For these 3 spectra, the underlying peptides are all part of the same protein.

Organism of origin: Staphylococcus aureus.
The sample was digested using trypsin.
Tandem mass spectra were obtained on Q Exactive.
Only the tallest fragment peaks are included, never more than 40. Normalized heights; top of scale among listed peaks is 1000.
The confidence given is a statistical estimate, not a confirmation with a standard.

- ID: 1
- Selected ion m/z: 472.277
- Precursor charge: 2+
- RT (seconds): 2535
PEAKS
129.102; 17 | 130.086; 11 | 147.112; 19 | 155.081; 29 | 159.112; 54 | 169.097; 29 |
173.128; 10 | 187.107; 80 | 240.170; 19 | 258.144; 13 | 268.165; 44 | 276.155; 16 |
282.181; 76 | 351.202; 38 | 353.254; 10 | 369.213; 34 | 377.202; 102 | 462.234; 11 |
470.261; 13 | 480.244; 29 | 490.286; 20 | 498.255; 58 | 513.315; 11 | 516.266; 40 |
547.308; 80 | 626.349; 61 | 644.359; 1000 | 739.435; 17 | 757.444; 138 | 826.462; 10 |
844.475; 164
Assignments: y1-H2O 129.102, y1-NH3 130.086, y1 147.112, internal PG 155.081, a2 159.112, b2-H2O 169.097, b2 187.107, y2-H2O 258.144, internal LPG 268.165, y2 276.155, b3-H2O 282.181, internal PGIT 369.213, y3 377.202, y4 490.286, internal PGITE 498.255, y5 547.308, y6-H2O 626.349, y6 644.359, y7-H2O 739.435, y7 757.444, y8-H2O 826.462, y8 844.475
Ranked matches: {"VSLPGITEK": "99%"}

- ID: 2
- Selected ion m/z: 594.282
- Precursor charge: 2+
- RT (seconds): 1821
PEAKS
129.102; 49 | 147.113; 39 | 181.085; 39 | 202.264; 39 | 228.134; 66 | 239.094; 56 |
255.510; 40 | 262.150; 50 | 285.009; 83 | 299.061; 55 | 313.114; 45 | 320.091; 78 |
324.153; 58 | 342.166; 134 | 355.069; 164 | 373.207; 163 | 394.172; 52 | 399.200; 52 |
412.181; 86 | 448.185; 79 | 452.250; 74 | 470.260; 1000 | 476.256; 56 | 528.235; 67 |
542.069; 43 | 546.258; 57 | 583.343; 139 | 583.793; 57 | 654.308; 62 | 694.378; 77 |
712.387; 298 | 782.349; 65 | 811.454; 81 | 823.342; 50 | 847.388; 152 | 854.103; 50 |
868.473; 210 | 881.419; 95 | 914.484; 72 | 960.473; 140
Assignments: y1-H2O 129.102, y1 147.113, b4-CH4SO 313.114, b3 320.091, internal PPE 324.153, y3 373.207, b5-CH4SO 412.181, y4-H2O 452.250, y4 470.260, y5 583.343, b7-CH4SO 654.308, y6-H2O 694.378, y6 712.387, y7 811.454, y8 868.473
Ranked matches: {"GDM[Oxidation]GVEIPPEK": "99%"}

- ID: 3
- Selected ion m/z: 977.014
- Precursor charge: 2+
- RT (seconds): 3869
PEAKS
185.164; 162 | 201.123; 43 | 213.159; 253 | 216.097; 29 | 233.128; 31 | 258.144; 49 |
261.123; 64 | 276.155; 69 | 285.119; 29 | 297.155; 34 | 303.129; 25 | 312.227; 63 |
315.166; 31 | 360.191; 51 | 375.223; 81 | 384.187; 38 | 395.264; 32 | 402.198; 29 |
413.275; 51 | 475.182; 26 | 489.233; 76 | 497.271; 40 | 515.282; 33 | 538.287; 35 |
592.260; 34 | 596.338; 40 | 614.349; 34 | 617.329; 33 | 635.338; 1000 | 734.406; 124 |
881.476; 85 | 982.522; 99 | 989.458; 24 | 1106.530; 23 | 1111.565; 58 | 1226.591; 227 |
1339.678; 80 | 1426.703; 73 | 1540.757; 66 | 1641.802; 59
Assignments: a2 185.164, internal VT 201.123, b2 213.159, internal TN 216.097, internal PY-CO 233.128, y2-H2O 258.144, internal PY 261.123, y2 276.155, internal TNS-H2O 285.119, internal VTN-H2O 297.155, internal TNS 303.129, b3 312.227, internal VTN 315.166, internal VPY 360.191, y3 375.223, b4-H2O 395.264, internal VTNS 402.198, b4 413.275, internal PYVE 489.233, y4 538.287, b6-H2O 596.338, b6 614.349, y5-H2O 617.329, y5 635.338, y6 734.406, y7 881.476, y8 982.522, y9 1111.565, y10 1226.591, y11 1339.678, y12 1426.703, y13 1540.757, y14 1641.802
Ranked matches: {"VIVTNSIDETFVPYVEK": "99%"}

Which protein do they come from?
Pyruvate kinase (pyk, Q99TG5).

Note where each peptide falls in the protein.
VSLPGITEK (165-173), GDMGVEIPPEK (244-254), VIVTNSIDETFVPYVEK (509-525).

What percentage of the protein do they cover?
Coverage: 37 of 585 residues, 6%.